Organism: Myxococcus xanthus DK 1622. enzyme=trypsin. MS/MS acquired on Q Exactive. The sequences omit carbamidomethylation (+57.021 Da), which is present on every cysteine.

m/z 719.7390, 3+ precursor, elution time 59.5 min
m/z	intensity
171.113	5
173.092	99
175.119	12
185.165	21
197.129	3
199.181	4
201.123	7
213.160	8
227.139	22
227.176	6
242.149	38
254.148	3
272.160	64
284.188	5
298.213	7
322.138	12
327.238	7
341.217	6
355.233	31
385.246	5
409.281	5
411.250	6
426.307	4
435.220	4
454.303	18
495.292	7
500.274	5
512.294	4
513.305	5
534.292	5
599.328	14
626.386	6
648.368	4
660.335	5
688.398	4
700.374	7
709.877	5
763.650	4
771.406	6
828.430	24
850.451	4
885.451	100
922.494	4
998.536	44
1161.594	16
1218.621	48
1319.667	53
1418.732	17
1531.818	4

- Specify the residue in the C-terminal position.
  Residue: arginine (R).

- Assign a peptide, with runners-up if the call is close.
  TAVLGAILVTGYLGGATSTHVR, probability 99%

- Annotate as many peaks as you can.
  int AV: 171.113
b2: 173.092
y1: 175.119
int VL-28: 185.165
int IL-28: 199.181
int VT: 201.123
int VL: 213.160
int IL: 227.176
int LGA: 242.149
b3-18: 254.148
b3: 272.160
int AIL: 298.213
int TGY: 322.138
int AVLG: 341.217
int LGAI: 355.233
b4: 385.246
y3: 411.250
int TGYL: 435.220
b6-18: 495.292
y4: 512.294
b6: 513.305
y5: 599.328
b7: 626.386
y13^2: 660.335
y6: 700.374
y14^2: 709.877
y7: 771.406
y8: 828.430
y9: 885.451
y10: 998.536
y11: 1161.594
y12: 1218.621
y13: 1319.667
y14: 1418.732
y15: 1531.818